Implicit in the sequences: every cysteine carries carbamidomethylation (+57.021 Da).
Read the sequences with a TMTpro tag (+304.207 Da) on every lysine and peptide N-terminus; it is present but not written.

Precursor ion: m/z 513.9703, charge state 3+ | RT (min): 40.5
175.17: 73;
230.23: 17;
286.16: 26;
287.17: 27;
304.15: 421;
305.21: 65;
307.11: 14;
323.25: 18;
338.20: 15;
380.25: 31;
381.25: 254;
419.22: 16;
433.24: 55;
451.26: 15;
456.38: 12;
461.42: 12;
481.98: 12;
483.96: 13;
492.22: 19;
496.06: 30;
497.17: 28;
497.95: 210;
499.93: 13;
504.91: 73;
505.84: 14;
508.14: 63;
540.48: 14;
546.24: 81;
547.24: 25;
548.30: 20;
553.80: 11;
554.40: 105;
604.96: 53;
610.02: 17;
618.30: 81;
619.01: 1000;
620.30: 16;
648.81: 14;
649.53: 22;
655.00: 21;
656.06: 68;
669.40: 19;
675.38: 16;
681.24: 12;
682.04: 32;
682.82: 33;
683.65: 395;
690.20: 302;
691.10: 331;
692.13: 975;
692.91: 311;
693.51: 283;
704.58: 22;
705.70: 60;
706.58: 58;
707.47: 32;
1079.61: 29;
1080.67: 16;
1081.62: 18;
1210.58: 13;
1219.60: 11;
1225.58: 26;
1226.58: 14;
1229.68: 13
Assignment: QKEIEER
Estimated confidence: 0.99
Mods: only the fixed ones; Mass error: -1.5 ppm; Matched intensity: 40%; Neutral mass: 1538.889 Da; Order not fixed by the main ion series: Q1-E3, I4-E5
Annotation: 619.01 b5(2+), 304.15 y2, 683.65 b6(2+), 497.95 b3(2+), 554.40 y6(2+) or b4(2+), 546.24 y4, 175.17 y1, 508.14 parent-H2O(3+), 287.17 y2-NH3, 286.16 y2-H2O, 547.24 y4 iso1

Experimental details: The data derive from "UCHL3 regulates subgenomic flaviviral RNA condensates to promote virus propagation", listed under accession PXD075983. Species sampled: Homo sapiens. The study asks which host proteins associate with Zika virus subgenomic flaviviral RNA (sfRNA) during infection. HEK293 cells expressing a BoxB-tagged sfRNA or a control RNA motif together with the BASU biotin ligase were infected with Zika virus or mock-infected, and biotinylated proteins were captured on streptavidin and quantified by isobaric-labelled LC-MS/MS. Sample details: strain: HEK293; material: streptavidin pulldown of cell lysate; extract: biotinylated proteins (BASU proximity labelling, streptavidin enrichment); mixed conditions: ZIKV sfRNA-BoxB or control RNA motif, Zika virus or mock infection. Proteins were digested with trypsin. The peptide ions were fragmented by CID; the mass spectrometer was Q Exactive HF. Low-resolution MS/MS; allow 0.5 m/z on fragment masses.